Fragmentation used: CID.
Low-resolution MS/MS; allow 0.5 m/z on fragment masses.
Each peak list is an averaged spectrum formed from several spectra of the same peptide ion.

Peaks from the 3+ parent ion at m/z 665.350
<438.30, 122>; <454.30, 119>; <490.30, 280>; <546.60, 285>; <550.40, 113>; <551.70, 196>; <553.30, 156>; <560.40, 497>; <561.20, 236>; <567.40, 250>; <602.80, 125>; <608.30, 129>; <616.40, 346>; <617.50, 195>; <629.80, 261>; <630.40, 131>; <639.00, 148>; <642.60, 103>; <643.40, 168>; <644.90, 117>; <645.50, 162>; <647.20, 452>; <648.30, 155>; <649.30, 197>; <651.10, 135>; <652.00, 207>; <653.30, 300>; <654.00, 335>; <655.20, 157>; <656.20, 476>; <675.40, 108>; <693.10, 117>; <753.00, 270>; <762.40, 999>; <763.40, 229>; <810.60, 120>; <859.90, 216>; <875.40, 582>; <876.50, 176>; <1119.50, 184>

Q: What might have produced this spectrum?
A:
1. KNYFLPENIISNADVTR [99%]

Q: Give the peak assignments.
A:
| m/z | ion |
|---|---|
| 438.30 | y8^2 |
| 490.30 | y4 |
| 553.30 | b4 |
| 560.40 | b9^2 |
| 616.40 | y11^2 |
| 649.30 | b5-NH3 |
| 675.40 | y6 |
| 753.00 | b13^2 |
| 762.40 | y7 |
| 810.60 | b14^2 |
| 859.90 | b15^2 |
| 875.40 | y8 |
| 1119.50 | b9 |

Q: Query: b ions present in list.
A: b4, b9, b13, b14 and b15.

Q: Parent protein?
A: Large ribosomal subunit protein uL4B (rpl401, Q9P784), residues 275 to 291; it is shared, with other genes numbering 1.

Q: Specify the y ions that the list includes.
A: y4, y6, y7, y8 and y11.